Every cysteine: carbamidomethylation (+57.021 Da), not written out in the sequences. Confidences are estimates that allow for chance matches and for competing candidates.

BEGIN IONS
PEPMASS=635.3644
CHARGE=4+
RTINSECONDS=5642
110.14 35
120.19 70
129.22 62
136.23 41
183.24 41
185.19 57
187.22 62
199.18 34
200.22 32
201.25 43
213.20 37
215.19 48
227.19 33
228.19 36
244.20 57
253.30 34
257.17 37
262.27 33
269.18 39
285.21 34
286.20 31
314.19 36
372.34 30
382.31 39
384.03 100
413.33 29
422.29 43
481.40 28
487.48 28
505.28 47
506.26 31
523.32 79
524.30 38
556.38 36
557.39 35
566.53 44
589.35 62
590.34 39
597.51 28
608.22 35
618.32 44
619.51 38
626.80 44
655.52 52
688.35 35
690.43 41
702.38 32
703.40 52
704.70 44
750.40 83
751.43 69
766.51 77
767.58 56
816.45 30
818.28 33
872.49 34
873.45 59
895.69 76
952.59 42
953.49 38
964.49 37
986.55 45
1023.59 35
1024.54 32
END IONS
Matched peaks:
110.14	imm. H
244.20	y2
262.27	b5++
372.34	y3
413.33	y12+++
422.29	b4
523.32	b5
556.38	y5
566.53	b11++
597.51	y18+++
704.70	y14++
750.40	b7
766.51	y7
818.28	y16++
895.69	y8
952.59	y9
1023.59	y10
Proposed peptide: HGQVTLNPGNLVATLAGEPLALKPK
Certainty: very high
Chemical formula: C114H192N32O33 | Precursor mass error: -1.8 ppm | Explained intensity: 28% | Cleavages seen: 13 of 24 | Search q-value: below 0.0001 | Measured neutral mass: 2537.428 Da

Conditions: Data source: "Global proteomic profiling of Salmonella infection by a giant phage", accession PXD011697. The biological material was derived from Salmonella phage SPN3US. The sample: material: cells; medium: M9CA medium with glucose. Proteins were subjected to digestion with trypsin. For these measurements the instrument was Orbitrap Fusion Lumos. Expect fragment mass errors of up to 0.5 m/z.